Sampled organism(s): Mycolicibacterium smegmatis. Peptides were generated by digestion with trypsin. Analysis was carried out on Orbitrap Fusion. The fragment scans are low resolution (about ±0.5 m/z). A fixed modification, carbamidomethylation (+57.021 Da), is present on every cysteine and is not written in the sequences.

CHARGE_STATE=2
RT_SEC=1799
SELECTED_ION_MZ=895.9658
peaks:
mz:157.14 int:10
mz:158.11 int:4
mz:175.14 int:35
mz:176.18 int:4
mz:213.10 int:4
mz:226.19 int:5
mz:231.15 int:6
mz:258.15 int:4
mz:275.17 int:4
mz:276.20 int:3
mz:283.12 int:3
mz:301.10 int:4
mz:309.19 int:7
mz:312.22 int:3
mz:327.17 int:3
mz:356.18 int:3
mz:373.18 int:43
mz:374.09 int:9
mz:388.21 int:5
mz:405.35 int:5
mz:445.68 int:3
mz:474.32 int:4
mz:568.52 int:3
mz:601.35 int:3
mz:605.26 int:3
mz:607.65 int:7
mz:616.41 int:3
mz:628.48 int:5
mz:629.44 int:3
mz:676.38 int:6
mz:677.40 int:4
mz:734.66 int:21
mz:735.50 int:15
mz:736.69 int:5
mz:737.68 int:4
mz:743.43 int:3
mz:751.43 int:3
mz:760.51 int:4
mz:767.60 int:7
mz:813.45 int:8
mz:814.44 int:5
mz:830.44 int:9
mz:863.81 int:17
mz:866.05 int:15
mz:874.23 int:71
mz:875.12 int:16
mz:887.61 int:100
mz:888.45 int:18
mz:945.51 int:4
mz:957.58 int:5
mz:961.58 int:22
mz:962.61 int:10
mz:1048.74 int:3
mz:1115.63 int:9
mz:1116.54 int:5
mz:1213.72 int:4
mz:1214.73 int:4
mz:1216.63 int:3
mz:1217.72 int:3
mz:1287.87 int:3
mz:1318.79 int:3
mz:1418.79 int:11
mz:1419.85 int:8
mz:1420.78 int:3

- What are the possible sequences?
    RTDTTTTLAPGATVTER 0.99

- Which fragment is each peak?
  157.14 y1-H2O, 175.14 y1, 258.15 b2, 356.18 b3-NH3, 373.18 b3, 374.09 b3 M+1, 388.21 y3-NH3, 405.35 y3, 474.32 b4, 605.26 y5, 760.51 b7-NH3, 767.60 y15++, 813.45 y8-NH3, 814.44 y8-NH3 M+1, 830.44 y8, 961.58 b9, 962.61 b9 M+1, 1115.63 y11 or b11, 1216.63 y12, 1418.79 y14, 1419.85 y14 M+1

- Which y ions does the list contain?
  y1, y3, y5, y8, y12, y14 and y15.

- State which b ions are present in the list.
  b2, b3, b4 and b9.